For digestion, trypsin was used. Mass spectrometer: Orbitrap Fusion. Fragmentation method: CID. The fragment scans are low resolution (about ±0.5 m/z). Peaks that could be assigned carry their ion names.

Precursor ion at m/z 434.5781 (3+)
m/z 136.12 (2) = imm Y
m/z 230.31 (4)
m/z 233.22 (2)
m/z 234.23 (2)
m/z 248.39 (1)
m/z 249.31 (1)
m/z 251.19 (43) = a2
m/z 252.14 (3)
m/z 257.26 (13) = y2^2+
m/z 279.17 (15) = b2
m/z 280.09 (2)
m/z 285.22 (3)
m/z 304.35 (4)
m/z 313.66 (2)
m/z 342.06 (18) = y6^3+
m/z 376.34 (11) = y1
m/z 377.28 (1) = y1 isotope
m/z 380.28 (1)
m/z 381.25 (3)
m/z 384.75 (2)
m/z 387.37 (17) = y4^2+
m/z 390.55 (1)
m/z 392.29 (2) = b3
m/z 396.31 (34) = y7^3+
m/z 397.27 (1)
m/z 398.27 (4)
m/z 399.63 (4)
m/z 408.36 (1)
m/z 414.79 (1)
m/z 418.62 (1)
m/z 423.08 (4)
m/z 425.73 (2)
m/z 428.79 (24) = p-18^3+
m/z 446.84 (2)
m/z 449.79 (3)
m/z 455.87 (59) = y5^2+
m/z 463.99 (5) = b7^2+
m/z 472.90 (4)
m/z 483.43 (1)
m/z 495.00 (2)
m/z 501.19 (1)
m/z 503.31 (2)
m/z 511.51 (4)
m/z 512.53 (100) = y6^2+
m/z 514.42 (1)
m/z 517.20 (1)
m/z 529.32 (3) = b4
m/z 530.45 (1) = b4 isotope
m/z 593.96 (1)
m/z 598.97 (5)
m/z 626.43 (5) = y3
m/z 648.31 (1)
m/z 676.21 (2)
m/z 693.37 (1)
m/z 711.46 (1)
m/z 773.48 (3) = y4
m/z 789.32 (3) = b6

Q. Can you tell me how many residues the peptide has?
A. A total of 8 residues.

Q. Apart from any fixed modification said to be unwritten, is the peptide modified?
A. Yes, it bears a TMT 6/10/11-plex tag on K8.

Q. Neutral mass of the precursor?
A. 1300.712 Da, the result of (m/z minus 1.00728) times 3.

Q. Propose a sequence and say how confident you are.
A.
#1 DYLHFIHK(+229.16) (0.99)

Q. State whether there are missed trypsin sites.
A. No missed cleavages.

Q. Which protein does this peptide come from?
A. 40S ribosomal protein S11 (PAPYR_2802, A0ABQ8UUB4), residues 111 to 118.

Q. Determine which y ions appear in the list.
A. y1, y2, y3, y4, y5, y6 and y7.